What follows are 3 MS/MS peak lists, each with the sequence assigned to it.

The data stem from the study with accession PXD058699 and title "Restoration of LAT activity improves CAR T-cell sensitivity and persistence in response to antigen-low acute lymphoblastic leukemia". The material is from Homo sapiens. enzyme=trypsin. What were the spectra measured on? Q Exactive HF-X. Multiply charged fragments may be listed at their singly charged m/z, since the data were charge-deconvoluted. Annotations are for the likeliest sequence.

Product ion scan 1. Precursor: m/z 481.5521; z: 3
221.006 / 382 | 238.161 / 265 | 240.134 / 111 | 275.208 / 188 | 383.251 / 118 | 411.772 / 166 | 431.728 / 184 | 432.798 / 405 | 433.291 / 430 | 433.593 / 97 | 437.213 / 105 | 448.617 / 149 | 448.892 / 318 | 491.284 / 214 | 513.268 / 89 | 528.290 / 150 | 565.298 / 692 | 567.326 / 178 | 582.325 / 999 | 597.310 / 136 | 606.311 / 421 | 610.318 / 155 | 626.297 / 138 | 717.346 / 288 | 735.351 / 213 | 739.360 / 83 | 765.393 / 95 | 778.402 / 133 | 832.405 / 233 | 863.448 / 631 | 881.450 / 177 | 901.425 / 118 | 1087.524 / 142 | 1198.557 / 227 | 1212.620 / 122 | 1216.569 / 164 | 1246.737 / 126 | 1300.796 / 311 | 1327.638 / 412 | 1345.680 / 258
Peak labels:
275.208  y2
491.284  y4
606.311  y5
735.351  y6
832.405  y7
717.346  y6-18
901.425  y8-98
1087.524  y10-98
1216.569  y11-98
240.134  b2-18
513.268  b5-98
610.318  b6-98
739.360  b7-98
1198.557  b11-98
448.892  prec-98^3
Putative peptide: KESVS(ph)PEDSEKK 90%; or KES(ph)VSPEDSEKK 10%
The fragments leave the site open.
Matched intensity: 30%
Backbone bonds with an ion: 5 of 11
Organism: Homo sapiens
Observed mass: 1441.634 Da

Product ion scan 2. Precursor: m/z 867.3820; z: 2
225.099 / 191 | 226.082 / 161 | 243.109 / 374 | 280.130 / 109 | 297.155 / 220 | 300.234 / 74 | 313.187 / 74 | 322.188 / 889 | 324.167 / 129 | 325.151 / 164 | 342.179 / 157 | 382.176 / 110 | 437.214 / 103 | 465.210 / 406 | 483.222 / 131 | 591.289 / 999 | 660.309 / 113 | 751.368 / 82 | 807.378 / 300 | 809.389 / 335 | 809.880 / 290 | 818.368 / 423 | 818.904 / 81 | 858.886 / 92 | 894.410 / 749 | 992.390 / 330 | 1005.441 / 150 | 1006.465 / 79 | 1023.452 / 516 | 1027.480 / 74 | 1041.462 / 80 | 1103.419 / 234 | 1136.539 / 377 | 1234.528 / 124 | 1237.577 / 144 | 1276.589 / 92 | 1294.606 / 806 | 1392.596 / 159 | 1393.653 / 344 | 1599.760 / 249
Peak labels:
322.188  y2
437.214  y3
591.289  y5
992.390  y8
1234.528  y10
1392.596  y12
243.109  b2
342.179  b3
660.309  y6-98
807.378  y7-98
894.410  y8-98
1023.452  y9-98
1103.419  y9-18
1136.539  y10-98
1237.577  y11-98
1294.606  y12-98
225.099  b2-18
226.082  b2-17
324.167  b3-18
325.151  b3-17
382.176  b4-17
483.222  b5-17
Putative peptide: QNVGTLESFS(ph)PGDFR 99%
Matched intensity: 69%
Backbone bonds with an ion: 7 of 14
Organism: Homo sapiens
Observed mass: 1732.749 Da

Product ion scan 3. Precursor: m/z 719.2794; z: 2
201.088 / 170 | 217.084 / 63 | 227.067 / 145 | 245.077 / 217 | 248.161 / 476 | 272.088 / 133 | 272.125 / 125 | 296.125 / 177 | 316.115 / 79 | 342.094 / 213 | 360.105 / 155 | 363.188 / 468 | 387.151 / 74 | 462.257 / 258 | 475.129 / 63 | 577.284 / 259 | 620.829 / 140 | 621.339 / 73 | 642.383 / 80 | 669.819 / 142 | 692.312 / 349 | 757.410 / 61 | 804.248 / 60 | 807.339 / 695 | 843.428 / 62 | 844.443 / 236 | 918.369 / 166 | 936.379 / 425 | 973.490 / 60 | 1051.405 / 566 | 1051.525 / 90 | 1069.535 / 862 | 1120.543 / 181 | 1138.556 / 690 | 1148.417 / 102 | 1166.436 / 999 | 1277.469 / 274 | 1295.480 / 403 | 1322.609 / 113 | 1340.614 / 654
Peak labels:
248.161  y2
363.188  y3
462.257  y4
577.284  y5
692.312  y6
807.339  y7
936.379  y8
1051.405  y9
1166.436  y10
1295.480  y11
272.125  b3
387.151  b4
918.369  y8-18
1148.417  y10-18
1277.469  y11-18
201.088  internal-AE
217.084  internal-DT
227.067  internal-ED-18
245.077  internal-ED
316.115  internal-AED
342.094  internal-EDD-18
360.105  internal-EDD
475.129  internal-DDED
Putative peptide: AAEDDEDDDVDTK 99%
Matched intensity: 64%
Backbone bonds with an ion: 10 of 12
Organism: Homo sapiens
Observed mass: 1436.544 Da